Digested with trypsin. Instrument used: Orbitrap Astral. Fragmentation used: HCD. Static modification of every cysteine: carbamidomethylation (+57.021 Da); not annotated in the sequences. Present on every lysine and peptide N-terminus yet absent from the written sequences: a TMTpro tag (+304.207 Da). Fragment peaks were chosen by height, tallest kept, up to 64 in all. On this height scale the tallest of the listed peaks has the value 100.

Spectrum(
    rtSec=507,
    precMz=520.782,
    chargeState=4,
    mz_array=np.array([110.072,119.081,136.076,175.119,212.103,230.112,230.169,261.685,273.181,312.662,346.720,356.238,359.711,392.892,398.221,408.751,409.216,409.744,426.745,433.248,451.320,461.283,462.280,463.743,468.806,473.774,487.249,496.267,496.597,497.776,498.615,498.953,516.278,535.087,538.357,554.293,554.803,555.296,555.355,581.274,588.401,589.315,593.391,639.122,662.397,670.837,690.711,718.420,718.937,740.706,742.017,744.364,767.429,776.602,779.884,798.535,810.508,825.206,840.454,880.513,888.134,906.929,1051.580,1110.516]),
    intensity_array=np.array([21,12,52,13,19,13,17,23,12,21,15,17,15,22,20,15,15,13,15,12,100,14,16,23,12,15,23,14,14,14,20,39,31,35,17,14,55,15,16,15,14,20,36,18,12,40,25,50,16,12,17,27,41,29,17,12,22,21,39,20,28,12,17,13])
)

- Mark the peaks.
  y1 +K at 451.320; y2^2+ +A at 261.685; y3 +A at 593.391; b2 +HL at 555.355; b3 +Y at 718.420; b3^2+ at 359.711; b4^2+ +F at 433.248; b5 +W at 1051.580; b6^2+ +G at 554.803; b9^2+ +YSE at 744.364; b10^2+ +A at 779.884; b8-H2O^2+ at 670.837; precursor-H2O^4+ at 516.278; Imm-H at 110.072; Imm-Y at 136.076

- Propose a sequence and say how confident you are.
  HLYFWGYSEAAK
ID confidence: firm

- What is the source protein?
  Microsomal glutathione S-transferase 2 (MGST2, Q99735), residues 91 to 102.

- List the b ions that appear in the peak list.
  b2, b3, b4, b5, b6, b9 and b10.

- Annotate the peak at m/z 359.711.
  The signal at m/z 359.711 is annotated b3^2+: the first 3 residues (HLY), charge 2+.